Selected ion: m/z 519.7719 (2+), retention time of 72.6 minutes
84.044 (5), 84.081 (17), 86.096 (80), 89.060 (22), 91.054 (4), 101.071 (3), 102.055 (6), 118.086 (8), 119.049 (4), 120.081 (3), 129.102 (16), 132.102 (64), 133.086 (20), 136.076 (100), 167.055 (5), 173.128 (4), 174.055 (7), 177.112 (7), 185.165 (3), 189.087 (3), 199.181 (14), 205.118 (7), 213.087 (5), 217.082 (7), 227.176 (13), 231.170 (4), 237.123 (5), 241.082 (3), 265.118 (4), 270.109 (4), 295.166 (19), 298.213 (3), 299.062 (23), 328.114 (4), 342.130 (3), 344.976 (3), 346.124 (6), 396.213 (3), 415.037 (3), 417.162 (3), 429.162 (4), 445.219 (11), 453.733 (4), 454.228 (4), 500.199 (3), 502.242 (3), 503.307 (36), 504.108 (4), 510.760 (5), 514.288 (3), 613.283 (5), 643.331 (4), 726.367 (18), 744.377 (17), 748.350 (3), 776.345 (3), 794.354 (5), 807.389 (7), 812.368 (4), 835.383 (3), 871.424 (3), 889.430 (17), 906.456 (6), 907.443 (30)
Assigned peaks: 84.04 = imm. E-18 | 86.10 = imm. L/I | 102.06 = imm. E | 132.10 = y1 | 136.08 = imm. Y | 189.09 = int(SE-28) | 199.18 = a2 | 217.08 = int(SE) | 227.18 = b2 | 237.12 = int(TY-28) | 265.12 = int(TY) | 295.17 = y2 | 298.21 = b3 | 328.11 = int(SEE-18) | 346.12 = int(SEE) | 396.21 = y3 | 417.16 = int(ASEE) | 514.29 = b5 | 643.33 = b6 | 726.37 = b7-18 | 744.38 = b7 | 794.35 = y7-18 | 812.37 = y7 | 889.43 = b8-18 | 907.44 = b8
Best hit: ILASEETYL, 0.99
Modifications: none | Chemical formula: C47H75N9O17 | Calculated monoisotopic mass: 1037.5281 Da | Mass error: +1.1 ppm | Backbone bonds with an ion: 6 of 8 | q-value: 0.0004 | Source protein: Breakpoint cluster region protein (BCR, P11274) | Order not shown by the fragments: S4-E5

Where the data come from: The sample derives from Homo sapiens. Conditions of this sample: run type: fraction series; strain: SK-N-MC expressing HLA-A*02:01; material: cells; health: Ewing sarcoma; treatment: interferon gamma; dose: 100 IU/mL; time: 24 h; extract: HLA class I peptides (bb7.2 immunoprecipitation); fraction: 10. These peptides were analyzed without prior protease digestion. Note that the data were acquired on Orbitrap Fusion with HCD fragmentation.